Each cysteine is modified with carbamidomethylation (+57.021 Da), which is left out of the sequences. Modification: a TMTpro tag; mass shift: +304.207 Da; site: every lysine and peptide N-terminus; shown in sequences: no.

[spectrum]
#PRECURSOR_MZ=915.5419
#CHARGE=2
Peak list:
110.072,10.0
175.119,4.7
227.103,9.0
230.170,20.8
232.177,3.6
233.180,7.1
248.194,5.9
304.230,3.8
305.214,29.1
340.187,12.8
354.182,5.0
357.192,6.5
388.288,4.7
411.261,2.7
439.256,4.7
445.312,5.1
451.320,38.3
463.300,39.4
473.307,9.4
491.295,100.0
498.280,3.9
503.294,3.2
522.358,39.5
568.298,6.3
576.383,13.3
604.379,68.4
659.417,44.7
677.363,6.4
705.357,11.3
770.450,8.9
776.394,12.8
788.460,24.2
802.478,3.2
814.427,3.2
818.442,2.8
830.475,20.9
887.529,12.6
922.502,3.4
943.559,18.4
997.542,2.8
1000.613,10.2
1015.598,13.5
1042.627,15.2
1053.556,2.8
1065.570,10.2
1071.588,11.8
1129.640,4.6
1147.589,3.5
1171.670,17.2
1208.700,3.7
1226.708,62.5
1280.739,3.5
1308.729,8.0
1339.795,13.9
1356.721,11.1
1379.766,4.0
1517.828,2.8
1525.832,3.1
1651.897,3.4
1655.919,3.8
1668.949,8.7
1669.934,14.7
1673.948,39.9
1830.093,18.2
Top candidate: WLPELVEHAK [almost certain]
Modified residues: only the fixed ones
Calculated mass: 1829.0697 Da
Precursor error: -0.2 ppm
Bonds covered: 8 of 9
Protein's organism: Homo sapiens
Measured neutral mass: 1829.069 Da
Order not fixed by the main ion series: P3-E4
Peak identities:
mz,ion
451.320,y1
522.358,y2
659.417,y3
788.460,y4
887.529,y5
1000.613,y6
1226.708,y8
1339.795,y9
491.295,b1
604.379,b2
830.475,b4
943.559,b5
1042.627,b6
1171.670,b7
1308.729,b8
1379.766,b9
770.450,y4-18
1208.700,y8-18
463.300,a1
576.383,a2
802.478,a4
1280.739,a8
227.103,PE internal
340.187,LPE internal
439.256,PELV internal
568.298,PELVE internal
705.357,PELVEH internal
110.072,immonium H
305.214,cleaved tag

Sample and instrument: The sample was prepared from Homo sapiens. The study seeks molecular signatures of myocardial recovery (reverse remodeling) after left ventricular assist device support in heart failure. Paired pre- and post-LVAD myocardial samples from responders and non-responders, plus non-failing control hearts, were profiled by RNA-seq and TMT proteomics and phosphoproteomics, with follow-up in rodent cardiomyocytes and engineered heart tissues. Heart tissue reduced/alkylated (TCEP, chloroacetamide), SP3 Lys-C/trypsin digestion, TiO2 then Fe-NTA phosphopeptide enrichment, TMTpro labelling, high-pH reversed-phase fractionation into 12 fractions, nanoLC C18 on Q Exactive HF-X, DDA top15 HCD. Protease for the digest: trypsin. The measurements were made on Q Exactive HF-X. The peak lists were processed by MaxQuant, which moves fragments of known charge to their 1+ m/z.